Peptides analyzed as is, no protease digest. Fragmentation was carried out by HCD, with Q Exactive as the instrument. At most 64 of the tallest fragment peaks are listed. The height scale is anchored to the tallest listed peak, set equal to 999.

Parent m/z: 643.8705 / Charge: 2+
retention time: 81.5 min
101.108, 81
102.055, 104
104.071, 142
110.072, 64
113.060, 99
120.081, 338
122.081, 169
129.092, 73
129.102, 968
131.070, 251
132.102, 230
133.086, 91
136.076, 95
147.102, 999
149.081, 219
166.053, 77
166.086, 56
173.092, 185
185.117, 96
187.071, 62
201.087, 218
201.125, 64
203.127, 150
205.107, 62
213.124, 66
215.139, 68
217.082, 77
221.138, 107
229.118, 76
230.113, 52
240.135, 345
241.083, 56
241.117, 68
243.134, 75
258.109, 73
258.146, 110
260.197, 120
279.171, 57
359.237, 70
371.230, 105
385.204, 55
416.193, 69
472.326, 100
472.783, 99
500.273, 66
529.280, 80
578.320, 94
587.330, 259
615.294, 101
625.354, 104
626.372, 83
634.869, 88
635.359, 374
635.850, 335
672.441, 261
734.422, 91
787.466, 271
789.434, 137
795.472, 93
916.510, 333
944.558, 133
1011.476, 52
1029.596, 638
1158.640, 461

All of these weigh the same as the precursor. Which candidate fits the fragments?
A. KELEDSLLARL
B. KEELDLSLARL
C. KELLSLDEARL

A, namely KELEDSLLARL. Matched b and y ions by option: 13 for A, 11 for B and 9 for C.

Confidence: almost certain, 99%
Fragment ions: y9 (1029.596) | y10 (1158.640) | precursor-NH3 2+ (635.359) | b2-H2O (240.135) | y8 (916.510) | y7 (787.466) | y6 (672.441) | y1 (132.102) | b2 (258.146) | b3 (371.230) | immonium E (102.055) | b5 (615.294) | y4 (472.326) | b10 2+ (578.320) | precursor-H2O 2+ (634.869) | a1 (101.108) | y3 (359.237) | b2-NH3 (241.117) | b4 (500.273)